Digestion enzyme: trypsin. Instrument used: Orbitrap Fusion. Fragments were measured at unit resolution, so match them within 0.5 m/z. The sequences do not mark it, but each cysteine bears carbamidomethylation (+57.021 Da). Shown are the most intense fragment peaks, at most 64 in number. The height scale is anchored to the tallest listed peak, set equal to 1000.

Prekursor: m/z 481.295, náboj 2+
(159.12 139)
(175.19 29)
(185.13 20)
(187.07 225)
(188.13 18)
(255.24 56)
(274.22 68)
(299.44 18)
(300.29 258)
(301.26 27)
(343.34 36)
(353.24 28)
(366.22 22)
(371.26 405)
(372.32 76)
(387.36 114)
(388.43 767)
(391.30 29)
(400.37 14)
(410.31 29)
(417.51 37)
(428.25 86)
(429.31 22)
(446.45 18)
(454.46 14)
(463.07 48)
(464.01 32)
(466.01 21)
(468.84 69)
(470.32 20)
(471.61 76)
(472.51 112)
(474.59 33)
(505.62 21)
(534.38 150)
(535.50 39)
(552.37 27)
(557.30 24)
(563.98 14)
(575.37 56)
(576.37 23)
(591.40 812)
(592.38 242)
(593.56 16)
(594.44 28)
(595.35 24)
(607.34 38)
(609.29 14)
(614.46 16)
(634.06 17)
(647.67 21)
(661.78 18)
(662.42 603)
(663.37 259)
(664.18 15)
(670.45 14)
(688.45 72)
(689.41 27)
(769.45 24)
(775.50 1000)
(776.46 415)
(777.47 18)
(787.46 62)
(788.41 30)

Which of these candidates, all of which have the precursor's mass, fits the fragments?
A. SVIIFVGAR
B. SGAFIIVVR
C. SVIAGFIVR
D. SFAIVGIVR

The answer is C. Ion matches (b and y): 7 for A, 5 for B, 15 for C and 6 for D.

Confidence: very high
Peaks accounted for: 159.12 a2; 175.19 y1; 187.07 b2; 274.22 y2; 300.29 b3; 353.24 b4-H2O; 371.26 b4; 372.32 b4 13C; 387.36 y3; 388.43 y7^2; 410.31 b5-H2O; 428.25 b5; 429.31 b5 13C; 472.51 parent-H2O^2; 534.38 y4; 535.50 y4 13C; 557.30 b6-H2O; 575.37 b6; 576.37 b6 13C; 591.40 y5; 592.38 y5 13C; 662.42 y6; 663.37 y6 13C; 670.45 b7-H2O; 688.45 b7; 689.41 b7 13C; 769.45 b8-H2O; 775.50 y7; 776.46 y7 13C; 787.46 b8; 788.41 b8 13C